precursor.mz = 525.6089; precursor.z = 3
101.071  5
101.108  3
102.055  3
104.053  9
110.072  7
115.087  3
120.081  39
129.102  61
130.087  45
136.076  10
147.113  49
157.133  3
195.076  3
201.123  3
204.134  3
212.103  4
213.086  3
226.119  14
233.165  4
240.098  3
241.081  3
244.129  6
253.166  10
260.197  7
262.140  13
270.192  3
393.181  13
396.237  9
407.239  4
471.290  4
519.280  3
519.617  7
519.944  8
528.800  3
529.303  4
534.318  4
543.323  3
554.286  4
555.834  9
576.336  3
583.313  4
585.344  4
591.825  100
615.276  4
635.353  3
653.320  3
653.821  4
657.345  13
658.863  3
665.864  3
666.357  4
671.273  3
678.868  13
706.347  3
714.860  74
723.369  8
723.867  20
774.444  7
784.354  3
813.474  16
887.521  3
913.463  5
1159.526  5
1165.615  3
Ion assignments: 101.108 immonium K, 104.053 immonium M, 120.081 immonium F, 129.102 y1-H2O, 130.087 y1-NH3, 136.076 immonium Y, 147.113 y1, 244.129 y2-H2O, 253.166 b2-NH3, 262.140 y2, 270.192 b2, 393.181 y3, 396.237 b6++, 583.313 b9-NH3++, 591.825 b9++, 653.320 y10++, 653.821 y10++ isotope, 657.345 b10++, 671.273 y5, 706.347 b11-NH3++, 714.860 b11++, 774.444 b6-NH3, 784.354 y6, 887.521 b7-NH3, 1165.615 b9-NH3
Best hit: LRFAFRIYDMDK (99%)
Modified residues: none
Source protein: Calcineurin subunit B type 1 (Ppp3r1, Q63810)
Residues: 92-103
Taxon: Mus musculus
Observed mass: 1573.805 Da

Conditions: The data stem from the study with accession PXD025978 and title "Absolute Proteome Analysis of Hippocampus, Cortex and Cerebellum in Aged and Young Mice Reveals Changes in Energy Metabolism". The biological material was derived from Mus musculus. Recorded for this sample: strain: C57BL/10J; extract: SDS lysate, MED FASP LysC and trypsin digest. For digestion, trypsin was used. MS2 spectra: HCD, acquired on Q Exactive HF.